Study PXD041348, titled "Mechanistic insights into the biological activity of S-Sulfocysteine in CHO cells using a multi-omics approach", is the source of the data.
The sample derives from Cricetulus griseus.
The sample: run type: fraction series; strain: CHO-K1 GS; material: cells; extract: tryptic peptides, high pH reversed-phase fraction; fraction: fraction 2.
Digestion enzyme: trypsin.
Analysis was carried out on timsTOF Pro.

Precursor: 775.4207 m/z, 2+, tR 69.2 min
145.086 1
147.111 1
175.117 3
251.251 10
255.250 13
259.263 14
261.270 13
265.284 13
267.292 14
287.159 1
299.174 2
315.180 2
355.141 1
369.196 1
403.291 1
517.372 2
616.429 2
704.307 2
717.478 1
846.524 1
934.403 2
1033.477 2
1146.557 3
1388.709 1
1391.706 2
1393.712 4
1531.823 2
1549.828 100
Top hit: [TMTpro]-VIVTEGC[Carbamidomethyl]QPSR, very likely, 90%
Modifications: a TMTpro tag on the N-terminus and carbamidomethylation on C7
Elemental formula: C59[13C]7H113N17[15N]2O21S
Matched intensity: 55%
Bonds covered: 6 of 10
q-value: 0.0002
Observed mass: 1548.827 Da
Ions assigned: y(1) = 175.117, b(2) = 517.372, b(3) = 616.429, y(6) = 704.307, b(4) = 717.478, b(5) = 846.524, y(8) = 934.403, y(9) = 1033.477, y(10) = 1146.557, parent = 1549.828